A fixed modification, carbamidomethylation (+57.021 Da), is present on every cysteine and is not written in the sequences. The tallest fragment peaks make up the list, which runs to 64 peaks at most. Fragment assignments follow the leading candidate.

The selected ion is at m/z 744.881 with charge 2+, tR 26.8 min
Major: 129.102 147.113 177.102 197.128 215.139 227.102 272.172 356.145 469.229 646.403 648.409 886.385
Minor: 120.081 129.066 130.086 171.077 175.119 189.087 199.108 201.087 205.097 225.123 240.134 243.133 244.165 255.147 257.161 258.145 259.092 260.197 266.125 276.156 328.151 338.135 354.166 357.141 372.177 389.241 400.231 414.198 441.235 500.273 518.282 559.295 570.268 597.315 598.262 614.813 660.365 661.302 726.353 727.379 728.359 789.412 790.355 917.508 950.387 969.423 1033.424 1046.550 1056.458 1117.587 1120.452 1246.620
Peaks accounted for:
147.113 y1+ +K
260.197 y2+ +L
660.365 y6+
789.412 y7+ +E
917.508 y8+ +K
1046.550 y9+ +E
1117.587 y10+ +A
559.295 y10++
1246.620 y11+ +E
243.133 b2+ +EI
372.177 b3+ +E
129.102 y1-H2O+
130.086 y1-NH3+
614.813 y11-H2O++
225.123 b2-H2O+
354.166 b3-H2O+
215.139 a2+
Matches:
#1 EIEAEKENNTALK [very high]
Modifications: none | Share of listed intensity explained: 32% | Backbone bonds with an ion: 8 of 12 | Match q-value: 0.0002 | Source protein: Nuclease SbcCD, C subunit, putative (TDE_0171, Q73RB9) | Residues the ladder does not order: E1-I2, N8-A11

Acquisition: organism=Treponema denticola ATCC 35405. Recorded for this sample: strain: ATCC 35405. For digestion, trypsin was used. Spectrometer: Q Exactive.